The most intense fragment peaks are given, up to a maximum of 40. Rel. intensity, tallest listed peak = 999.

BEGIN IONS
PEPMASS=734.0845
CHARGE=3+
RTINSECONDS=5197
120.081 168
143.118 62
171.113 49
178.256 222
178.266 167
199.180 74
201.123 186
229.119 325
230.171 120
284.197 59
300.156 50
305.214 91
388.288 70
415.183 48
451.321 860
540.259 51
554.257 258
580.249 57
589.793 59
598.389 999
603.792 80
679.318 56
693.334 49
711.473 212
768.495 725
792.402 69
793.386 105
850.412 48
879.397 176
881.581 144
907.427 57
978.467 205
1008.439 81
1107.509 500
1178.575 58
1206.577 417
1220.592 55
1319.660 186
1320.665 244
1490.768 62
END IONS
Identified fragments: {"451.321": "y1+", "598.389": "y2+", "711.473": "y3+", "768.495": "y4+", "881.581": "y5+", "229.119": "b2+", "300.156": "b3+", "415.183": "b4+", "793.386": "b8+", "850.412": "b9+", "978.467": "b10+", "1107.509": "b11+", "554.257": "b11++", "1206.577": "b12+", "603.792": "b12++", "1319.660": "b13+", "201.123": "a2+", "1178.575": "a12+", "143.118": "internal IG-CO", "171.113": "internal IG", "284.197": "internal LIG", "120.081": "Imm-F", "305.214": "tag ion", "1320.665": "b13+ M+1"}
Candidate: VEADLAGHGQEVLIGLFK[TMTpro]
Conf.: 0.99
Chemical formula: C94[13C]7H163N23[15N]2O29; Explained intensity: 81%; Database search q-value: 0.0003; Protein's organism: Mus musculus

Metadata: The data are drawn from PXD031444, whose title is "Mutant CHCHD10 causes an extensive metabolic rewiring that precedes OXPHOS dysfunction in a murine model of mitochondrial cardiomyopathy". The sample under study is from Mus musculus. Experimental condition: material: heart. Protein digestion was performed with trypsin. Fragment spectra were generated by HCD and measured on Orbitrap Fusion Lumos.